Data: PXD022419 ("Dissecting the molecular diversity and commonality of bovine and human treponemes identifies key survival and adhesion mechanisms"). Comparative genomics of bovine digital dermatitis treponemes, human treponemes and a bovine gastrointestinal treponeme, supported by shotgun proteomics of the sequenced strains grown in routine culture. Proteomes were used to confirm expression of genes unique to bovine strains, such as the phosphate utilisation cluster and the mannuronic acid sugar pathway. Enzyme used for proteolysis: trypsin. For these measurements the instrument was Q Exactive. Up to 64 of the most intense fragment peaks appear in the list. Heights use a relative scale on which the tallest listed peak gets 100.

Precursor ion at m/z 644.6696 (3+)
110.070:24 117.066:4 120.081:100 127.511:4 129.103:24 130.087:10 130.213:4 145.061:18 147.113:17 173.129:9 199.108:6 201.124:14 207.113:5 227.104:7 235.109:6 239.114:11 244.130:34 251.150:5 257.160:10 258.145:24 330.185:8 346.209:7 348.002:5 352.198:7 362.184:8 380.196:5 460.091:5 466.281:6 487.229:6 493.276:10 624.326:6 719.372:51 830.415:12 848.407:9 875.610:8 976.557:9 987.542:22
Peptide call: SGVFSLAATHIEPEFAQK (confidence 0.90)
Formula: C88H134N22O27
Theoretical neutral mass: 1930.9789 Da
Bonds covered: 7 of 17
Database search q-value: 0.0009
From protein: Tyrosine-protein kinase G-rich domain-containing protein (HMPREF9195_00263, A0AA87NMZ6)
Precursor neutral mass: 1930.987 Da
Ions assigned: {"120.081": "F immonium", "719.372": "y6", "244.130": "b3", "129.103": "y1-H2O", "110.070": "H immonium", "258.145": "y2-NH3", "145.061": "b2", "147.113": "y1", "201.124": "int. SL", "830.415": "y7-H2O", "239.114": "int. TH", "257.160": "y2-H2O", "493.276": "y4", "130.087": "y1-NH3", "848.407": "y7", "173.129": "int. SL-CO", "362.184": "int. HIE-H2O", "352.198": "int. THI", "227.104": "int. EP", "346.209": "y3", "235.109": "int. FS", "199.108": "int. EP-CO", "380.196": "int. HIE", "207.113": "int. FS-CO", "251.150": "int. HI", "117.066": "a2"}